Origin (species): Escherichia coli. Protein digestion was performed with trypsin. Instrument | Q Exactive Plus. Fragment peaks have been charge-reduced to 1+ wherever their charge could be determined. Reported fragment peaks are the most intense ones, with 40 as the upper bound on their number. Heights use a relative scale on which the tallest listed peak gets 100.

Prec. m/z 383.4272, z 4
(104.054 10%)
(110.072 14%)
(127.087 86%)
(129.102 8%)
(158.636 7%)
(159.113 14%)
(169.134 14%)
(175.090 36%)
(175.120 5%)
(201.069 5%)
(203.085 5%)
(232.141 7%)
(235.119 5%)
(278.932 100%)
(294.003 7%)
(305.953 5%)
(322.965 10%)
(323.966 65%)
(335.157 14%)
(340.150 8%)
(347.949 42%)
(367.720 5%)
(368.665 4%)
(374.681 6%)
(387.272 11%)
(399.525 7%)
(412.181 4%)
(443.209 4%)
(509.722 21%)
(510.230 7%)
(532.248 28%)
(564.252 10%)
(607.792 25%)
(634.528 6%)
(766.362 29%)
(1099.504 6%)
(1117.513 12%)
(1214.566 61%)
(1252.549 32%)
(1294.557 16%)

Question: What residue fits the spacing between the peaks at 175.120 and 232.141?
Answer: The gap amounts to 57.021; the matching residue is glycine (G) at residue mass 57.021.

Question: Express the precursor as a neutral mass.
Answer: 1529.680 Da, obtained as 4 × (m/z − 1.00728).

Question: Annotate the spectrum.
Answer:
104.05 → imm. M
110.07 → imm. H
175.09 → a2
175.12 → y1
203.09 → b2
232.14 → y2
335.16 → y7^2
340.15 → y10^3
374.68 → y8-18^2
443.21 → y9-18^2
509.72 → y10^2
532.25 → y6
607.79 → y12^2
766.36 → y8
1099.50 → y11-18
1117.51 → y11
1214.57 → y12

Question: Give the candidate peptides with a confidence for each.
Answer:
- AMNPVDHPHGGGEGR (99%)